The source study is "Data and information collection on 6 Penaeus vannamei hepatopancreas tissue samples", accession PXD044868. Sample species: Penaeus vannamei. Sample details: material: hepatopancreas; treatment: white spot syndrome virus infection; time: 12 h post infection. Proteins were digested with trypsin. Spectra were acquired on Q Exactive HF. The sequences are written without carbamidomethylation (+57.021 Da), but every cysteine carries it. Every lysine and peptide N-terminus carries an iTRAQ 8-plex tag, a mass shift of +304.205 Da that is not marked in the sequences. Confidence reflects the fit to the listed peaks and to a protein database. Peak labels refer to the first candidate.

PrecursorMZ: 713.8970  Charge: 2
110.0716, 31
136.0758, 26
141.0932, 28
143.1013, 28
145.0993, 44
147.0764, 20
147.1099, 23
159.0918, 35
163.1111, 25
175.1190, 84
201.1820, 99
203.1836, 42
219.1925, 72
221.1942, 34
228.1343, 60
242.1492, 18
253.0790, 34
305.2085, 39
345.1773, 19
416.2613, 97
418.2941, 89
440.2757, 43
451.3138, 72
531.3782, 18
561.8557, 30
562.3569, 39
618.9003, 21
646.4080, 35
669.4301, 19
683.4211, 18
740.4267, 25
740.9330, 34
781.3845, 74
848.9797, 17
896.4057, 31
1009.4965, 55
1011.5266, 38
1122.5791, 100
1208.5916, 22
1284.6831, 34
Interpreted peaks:
136.0758	imm Y
175.1190	y1
416.2613	y3
418.2941	b1
531.3782	b2
646.4080	b3
781.3845	y6
896.4057	y7
1009.4965	y8
1011.5266	b6
Leading candidate: LLDSYDLQR
Confidence in the match: 99%
Monoisotopic mass: 1425.7770 Da; Backbone bonds with an ion: 5 of 8; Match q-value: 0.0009; Protein match: Spectrin alpha chain (C7M84_018870, A0A3R7LUE4); Position in protein: 1283-1291; Measured neutral mass: 1425.779 Da; Order not shown by the fragments: S4-D6, L7-Q8